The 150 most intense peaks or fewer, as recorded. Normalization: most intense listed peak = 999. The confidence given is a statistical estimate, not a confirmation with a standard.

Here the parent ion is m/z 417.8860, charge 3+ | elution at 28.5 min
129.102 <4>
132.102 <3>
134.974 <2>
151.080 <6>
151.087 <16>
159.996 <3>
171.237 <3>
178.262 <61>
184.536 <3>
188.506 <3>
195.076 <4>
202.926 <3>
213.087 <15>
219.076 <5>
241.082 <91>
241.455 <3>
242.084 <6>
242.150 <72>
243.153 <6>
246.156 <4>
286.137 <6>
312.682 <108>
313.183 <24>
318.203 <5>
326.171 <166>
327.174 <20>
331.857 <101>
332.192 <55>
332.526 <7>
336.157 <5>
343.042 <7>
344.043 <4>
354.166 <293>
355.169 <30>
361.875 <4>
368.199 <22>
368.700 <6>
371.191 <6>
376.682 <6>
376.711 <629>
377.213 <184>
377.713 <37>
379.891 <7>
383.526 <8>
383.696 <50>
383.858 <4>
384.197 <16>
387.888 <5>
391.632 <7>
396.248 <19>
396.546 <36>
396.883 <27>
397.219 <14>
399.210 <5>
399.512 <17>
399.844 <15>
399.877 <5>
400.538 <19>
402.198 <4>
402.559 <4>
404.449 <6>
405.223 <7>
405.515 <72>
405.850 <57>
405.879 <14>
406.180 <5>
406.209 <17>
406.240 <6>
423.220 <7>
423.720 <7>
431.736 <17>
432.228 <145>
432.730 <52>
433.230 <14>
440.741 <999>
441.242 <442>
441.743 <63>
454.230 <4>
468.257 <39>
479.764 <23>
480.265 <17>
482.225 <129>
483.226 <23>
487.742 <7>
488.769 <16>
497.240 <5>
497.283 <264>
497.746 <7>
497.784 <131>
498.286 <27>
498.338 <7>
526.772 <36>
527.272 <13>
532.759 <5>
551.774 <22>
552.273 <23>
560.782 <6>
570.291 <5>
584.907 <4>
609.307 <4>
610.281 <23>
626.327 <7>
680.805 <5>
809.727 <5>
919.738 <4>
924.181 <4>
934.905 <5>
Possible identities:
- EEIQQRAHQI 99%
Calculated monoisotopic mass: 1250.6367 Da; Precursor error: -0.5 ppm; Protein's organism: Homo sapiens; Precursor neutral mass: 1250.636 Da; Stretches of unproven order: A7-Q9
Peak assignments: 132.102 is y1+, 241.082 is b2-H2O+, 242.084 is b2-H2O+ M+1, 242.150 is y2-H2O+, 243.153 is y2-H2O+ M+1, 312.682 is y5++, 313.183 is y5++ M+1, 331.857 is y8+++, 332.192 is y8+++ M+1, 332.526 is y8+++ M+2, 354.166 is b3-H2O+, 355.169 is b3-H2O+ M+1, 368.199 is y6-NH3++, 368.700 is y6-NH3++ M+1, 371.191 is int. EIQ, 376.711 is y6++, 377.213 is y6++ M+1, 377.713 is y6++ M+2, 383.696 is b6-H2O++, 384.197 is b6-H2O++ M+1, 432.228 is y7-NH3++, 432.730 is y7-NH3++ M+1, 433.230 is y7-NH3++ M+2, 440.741 is y7++, 441.242 is y7++ M+1, 441.743 is y7++ M+2, 468.257 is y4+, 482.225 is b4-H2O+, 483.226 is b4-H2O+ M+1, 487.742 is b8-H2O++, 488.769 is y8-NH3++, 497.283 is y8++, 497.784 is y8++ M+1, 498.286 is y8++ M+2, 551.774 is b9-H2O++, 552.273 is b9-H2O++ M+1, 560.782 is b9++, 610.281 is b5-H2O+, 626.327 is parent++

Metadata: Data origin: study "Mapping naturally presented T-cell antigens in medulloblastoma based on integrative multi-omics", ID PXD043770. The sample was prepared from Homo sapiens. Sample details: material: brain tumor tissue; clinical group: medulloblastoma; extract: HLA class I immunoprecipitation (W6/32). The analysis was done without digesting the sample with a protease. The measurements used Orbitrap Fusion Lumos as the mass spectrometer and CID for fragmentation.